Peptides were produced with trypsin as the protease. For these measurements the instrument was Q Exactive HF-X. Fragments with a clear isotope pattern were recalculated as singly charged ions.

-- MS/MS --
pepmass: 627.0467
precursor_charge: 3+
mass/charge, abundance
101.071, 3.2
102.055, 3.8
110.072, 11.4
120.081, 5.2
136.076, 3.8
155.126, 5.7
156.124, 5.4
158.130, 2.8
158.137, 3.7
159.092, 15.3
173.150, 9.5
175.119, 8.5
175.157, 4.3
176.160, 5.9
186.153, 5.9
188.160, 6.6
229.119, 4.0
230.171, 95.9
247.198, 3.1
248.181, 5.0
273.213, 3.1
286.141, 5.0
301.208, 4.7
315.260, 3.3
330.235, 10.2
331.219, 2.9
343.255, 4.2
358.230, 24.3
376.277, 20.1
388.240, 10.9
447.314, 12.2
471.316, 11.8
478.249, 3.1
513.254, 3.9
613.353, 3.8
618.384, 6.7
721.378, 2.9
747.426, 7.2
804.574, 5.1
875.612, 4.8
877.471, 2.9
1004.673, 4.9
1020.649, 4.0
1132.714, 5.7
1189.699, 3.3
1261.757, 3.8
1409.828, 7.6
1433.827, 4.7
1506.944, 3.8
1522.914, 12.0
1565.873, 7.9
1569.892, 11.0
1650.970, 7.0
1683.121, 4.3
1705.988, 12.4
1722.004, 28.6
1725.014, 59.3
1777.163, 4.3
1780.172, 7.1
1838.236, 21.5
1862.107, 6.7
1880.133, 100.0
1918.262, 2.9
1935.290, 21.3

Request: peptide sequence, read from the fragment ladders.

The precursor is at m/z 627.0467, its charge is 3+, and its neutral mass is 1878.118 Da.

Reading the y ions from the C-terminus, with water plus a proton (19.018) as the start:
y1 376.277: +357.259 = K(+229.16)
y2 447.314: +71.037 = A
y3 804.574: +357.260 = K(+229.16)
y4 875.612: +71.038 = A
y6 1132.714: +257.102 = possibly A + W, or C(+57.02) + P, or E + Q
y7 1261.757: +129.043 = E
Delta mass, final y ion to intact peptide (MH+): 617.37 = an unresolved gap

Starting from a proton (1.007), the b series reads from the N-terminus:
b1 358.230: +357.223 = Q with the terminal +229.16
b2 471.316: +113.086 = L/I
b3 618.384: +147.068 = F
b4 747.426: +129.042 = E

The steps fix [TMT6plex]-QLFE(257.102 Da)AK[TMT6plex]AK[TMT6plex], where a mass stands for residues that they leave open. I and L are not distinguished.

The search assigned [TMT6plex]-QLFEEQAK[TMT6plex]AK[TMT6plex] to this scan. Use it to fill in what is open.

257.102: EQ, 257.101 by calculation
The whole peptide comes to 1878.118 Da, against 1878.118 measured.

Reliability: secure
Fragment matches:
mz,ion
101.07,Imm-Q
102.06,Imm-E
120.08,Imm-F
230.17,cleaved tag
330.24,a1
358.23,b1
376.28,y1
447.31,y2
471.32,b2
618.38,b3
747.43,b4
804.57,y3
875.61,y4
1132.71,y6
1261.76,y7